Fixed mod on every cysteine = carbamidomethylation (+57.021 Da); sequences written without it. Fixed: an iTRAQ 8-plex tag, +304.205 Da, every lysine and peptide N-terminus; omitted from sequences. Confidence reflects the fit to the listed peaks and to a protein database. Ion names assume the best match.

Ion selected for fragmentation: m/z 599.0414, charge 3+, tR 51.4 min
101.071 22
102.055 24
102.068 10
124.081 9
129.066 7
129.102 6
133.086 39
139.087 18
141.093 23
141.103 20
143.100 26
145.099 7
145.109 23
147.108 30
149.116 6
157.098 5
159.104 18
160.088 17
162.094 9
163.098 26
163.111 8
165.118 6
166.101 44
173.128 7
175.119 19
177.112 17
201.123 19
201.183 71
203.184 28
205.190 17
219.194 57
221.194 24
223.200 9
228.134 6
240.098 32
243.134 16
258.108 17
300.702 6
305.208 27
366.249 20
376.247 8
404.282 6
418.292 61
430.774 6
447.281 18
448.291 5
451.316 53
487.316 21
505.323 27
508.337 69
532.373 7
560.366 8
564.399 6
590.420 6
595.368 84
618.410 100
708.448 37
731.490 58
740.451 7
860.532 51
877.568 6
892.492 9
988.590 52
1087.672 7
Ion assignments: y1 451.316, y2 508.337, y3 595.368, y4 708.448, b1 418.292, b2 505.323, b3 618.410, b4 731.490, b5 860.532, b6 988.590, b7 1087.672, b2-H2O 487.316, a3 590.420, int(SL-CO) 173.128, int(SL) 201.123, int(QV) 228.134, int(EQ-H2O) 240.098, int(IE) 243.134, int(EQ) 258.108, imm(Q) 101.071, imm(E) 102.055, intact tag 305.208
Call: ISLIEQVISGK
Confidence: near certain
Modified residues: only the fixed ones; Share of listed intensity explained: 53%; Cleavages seen: 10 of 10; Order not fixed by the main ion series: none

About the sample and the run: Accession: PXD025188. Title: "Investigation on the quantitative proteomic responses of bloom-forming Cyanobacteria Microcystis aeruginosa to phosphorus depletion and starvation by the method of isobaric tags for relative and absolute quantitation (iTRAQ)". The specimen is from Microcystis aeruginosa. Sample details: strain: FACHB-905; material: cells; medium: BG-11 with varied phosphorus; time: 7 days; mixed conditions: phosphorus 5.4 mg/L (2 replicates), 0.054 mg/L (3 replicates), 0 mg/L (3 replicates); fraction: SCX fraction 5. The proteins underwent trypsin digestion. MS/MS on Q Exactive HF, fragmentation by HCD.